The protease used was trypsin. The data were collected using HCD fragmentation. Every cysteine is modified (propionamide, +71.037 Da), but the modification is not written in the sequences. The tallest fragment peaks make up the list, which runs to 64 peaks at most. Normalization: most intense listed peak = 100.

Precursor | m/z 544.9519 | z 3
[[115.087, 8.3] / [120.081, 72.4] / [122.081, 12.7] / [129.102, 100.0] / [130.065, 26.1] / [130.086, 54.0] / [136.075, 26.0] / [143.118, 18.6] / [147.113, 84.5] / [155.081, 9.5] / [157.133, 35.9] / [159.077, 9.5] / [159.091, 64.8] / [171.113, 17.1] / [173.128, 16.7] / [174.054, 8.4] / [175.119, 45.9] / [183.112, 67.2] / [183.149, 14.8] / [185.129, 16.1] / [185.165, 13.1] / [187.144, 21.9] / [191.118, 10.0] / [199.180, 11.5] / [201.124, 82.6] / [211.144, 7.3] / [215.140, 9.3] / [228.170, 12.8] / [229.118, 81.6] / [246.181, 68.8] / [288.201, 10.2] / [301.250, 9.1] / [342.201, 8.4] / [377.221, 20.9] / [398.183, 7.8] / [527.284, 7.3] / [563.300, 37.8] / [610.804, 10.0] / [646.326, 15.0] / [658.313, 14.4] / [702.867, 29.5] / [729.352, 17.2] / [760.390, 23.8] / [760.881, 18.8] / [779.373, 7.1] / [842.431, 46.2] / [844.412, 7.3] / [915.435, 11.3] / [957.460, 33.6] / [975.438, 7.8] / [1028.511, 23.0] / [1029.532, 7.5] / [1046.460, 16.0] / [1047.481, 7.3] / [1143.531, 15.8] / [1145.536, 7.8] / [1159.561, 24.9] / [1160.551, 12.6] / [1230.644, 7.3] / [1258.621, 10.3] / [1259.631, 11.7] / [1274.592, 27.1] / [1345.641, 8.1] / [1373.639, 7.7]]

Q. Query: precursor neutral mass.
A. 1631.834 Da, where the mass equals 3 times (m/z − 1.00728).

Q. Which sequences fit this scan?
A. LDLAGRDLTDWMVK
Conf.: almost certain

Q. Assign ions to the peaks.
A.
- 129.102: y1-H2O
- 130.086: y1-NH3
- 147.113: y1
- 159.091: immonium W
- 201.124: a2
- 228.170: y2-H2O
- 229.118: b2
- 246.181: y2
- 342.201: b3
- 377.221: y3
- 563.300: y4
- 610.804: y10++
- 646.326: y11++
- 702.867: y12++
- 779.373: y6

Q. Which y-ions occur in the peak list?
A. y1, y2, y3, y4, y6, y10, y11 and y12.

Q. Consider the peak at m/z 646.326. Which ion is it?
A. m/z 646.326 is identified as y11++, representing the last 11 residues (AGRDLTDWMVK), charge 2+.

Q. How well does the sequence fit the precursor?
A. Referenced to the computed m/z of 544.9520, the error is -0.2 ppm.